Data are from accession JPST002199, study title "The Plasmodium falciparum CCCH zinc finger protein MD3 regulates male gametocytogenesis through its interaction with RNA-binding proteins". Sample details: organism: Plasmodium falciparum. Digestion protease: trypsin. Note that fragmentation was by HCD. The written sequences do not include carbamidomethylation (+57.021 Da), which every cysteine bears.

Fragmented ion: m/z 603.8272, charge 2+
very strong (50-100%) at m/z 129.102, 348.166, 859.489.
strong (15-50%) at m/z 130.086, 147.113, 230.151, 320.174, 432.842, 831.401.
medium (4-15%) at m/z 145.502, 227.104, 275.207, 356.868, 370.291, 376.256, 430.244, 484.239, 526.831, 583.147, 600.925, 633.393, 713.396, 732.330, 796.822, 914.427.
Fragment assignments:
y1-H2O: 129.10
y1-NH3: 130.09
y1: 147.11
internal PE: 227.10
internal TK: 230.15
y2: 275.21
a3: 320.17
b3: 348.17
y3: 376.26
y8^2: 430.24
internal PETGV: 484.24
y6: 633.39
b7: 732.33
b8: 831.40
y8: 859.49
b9-H2O: 914.43
Shortlist: {"(-17.03)-QVHPETGVTKK": "99%"}
Molecular formula: C53H87N15O17
Calculated monoisotopic mass: 1205.6404 Da
Error: -0.5 ppm
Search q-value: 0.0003
Precursor neutral mass: 1205.640 Da
Order taken from the database: Q1-H3, P4-E5, T6-G7